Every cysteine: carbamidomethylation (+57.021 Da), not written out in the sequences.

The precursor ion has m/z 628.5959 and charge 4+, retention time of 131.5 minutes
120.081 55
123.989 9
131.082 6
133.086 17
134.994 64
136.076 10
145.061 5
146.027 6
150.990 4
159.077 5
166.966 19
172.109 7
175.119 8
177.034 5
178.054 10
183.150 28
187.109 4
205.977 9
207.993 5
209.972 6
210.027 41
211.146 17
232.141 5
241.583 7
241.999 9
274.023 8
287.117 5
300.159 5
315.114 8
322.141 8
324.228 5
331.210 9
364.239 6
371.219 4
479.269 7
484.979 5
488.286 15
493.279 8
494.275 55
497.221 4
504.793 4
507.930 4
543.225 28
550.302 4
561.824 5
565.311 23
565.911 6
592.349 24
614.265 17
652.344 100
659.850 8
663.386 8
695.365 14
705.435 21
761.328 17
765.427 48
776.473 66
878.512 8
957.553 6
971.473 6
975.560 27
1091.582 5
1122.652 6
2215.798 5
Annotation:
* 175.119 = y1+ +R
* 232.141 = y2+ +G
* 331.210 = y3+ +V
* 494.275 = y4+ +Y
* 565.311 = y5+ +A
* 652.344 = y6+ +S
* 765.427 = y7+ +L
* 878.512 = y8+ +L
* 975.560 = y9+ +P
* 488.286 = y9++
* 561.824 = y10++ +F
* 364.239 = b3+ +LIH
* 493.279 = b4+ +E
* 592.349 = b5+ +V
* 705.435 = b6+ +L
* 776.473 = b7+ +A
* 659.850 = b12++
* 695.365 = b13++ +A
* 957.553 = y9-H2O+
* 131.082 = internal SA-CO
* 159.077 = internal SA
* 183.150 = internal PL-CO
* 211.146 = internal PL
* 300.159 = internal LDA
* 315.114 = internal PGC
* 322.141 = internal SAY
* 324.228 = internal PLL
* 543.225 = internal PGCLD
* 614.265 = internal PGCLDA
* 120.081 = immonium F
* 136.076 = immonium Y
Best hit: LIHEVLAPGCLDAFPLLSAYVGR - 0.99
Chemical formula: C116H183N29O31S
Error: +7.5 ppm
Intensity explained: 67%

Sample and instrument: This one is from Homo sapiens. Sample conditions: strain: HEK293; material: cells; method: affinity purification LC-MS/MS, Q Exactive; treatment: GST control bait. Fragmentation: HCD.